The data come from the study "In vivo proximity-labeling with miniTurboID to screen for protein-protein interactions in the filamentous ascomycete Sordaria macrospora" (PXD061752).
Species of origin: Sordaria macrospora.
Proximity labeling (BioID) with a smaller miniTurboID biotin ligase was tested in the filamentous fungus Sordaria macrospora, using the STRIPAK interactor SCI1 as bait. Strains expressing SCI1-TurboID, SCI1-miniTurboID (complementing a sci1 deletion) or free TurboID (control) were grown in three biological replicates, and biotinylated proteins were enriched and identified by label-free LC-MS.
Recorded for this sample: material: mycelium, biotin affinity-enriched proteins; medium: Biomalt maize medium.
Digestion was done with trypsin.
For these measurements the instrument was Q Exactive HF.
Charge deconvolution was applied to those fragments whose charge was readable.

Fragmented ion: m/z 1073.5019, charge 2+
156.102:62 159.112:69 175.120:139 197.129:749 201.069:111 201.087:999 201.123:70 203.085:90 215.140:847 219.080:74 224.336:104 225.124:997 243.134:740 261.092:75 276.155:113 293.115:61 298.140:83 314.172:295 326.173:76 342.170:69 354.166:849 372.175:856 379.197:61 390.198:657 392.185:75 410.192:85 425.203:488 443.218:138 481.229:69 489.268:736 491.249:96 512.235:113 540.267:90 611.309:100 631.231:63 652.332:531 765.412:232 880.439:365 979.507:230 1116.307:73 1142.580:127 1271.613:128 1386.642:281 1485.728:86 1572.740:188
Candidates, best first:
1) ELEAMSVDEYVDLYVNEK (very high)
Elemental formula: C94H144N20O35S; Error: +3.2 ppm; Intensity explained: 82%; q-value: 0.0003; Taxon: Sordaria macrospora; Precursor neutral mass: 2144.989 Da; Order taken from the database: E1-L2, E17-K18
Matched peaks:
internal EA 201.087
b2-H2O+ 225.124
b3+ 372.175
b3-H2O+ 354.166
a2+ 215.140
b2+ 243.134
y4+ 489.268
y3+ 390.198
y5+ 652.332
b4-H2O+ 425.203
y7+ 880.439
internal LEA 314.172
y11+ 1386.642
y6+ 765.412
y8+ 979.507
y13+ 1572.740
b4+ 443.218
y10+ 1271.613
y9+ 1142.580
y2+ 276.155
internal MS-H2O 201.069
internal YVDL 491.249
internal AM 203.085
y12+ 1485.728
internal MS 219.080
internal EY 293.115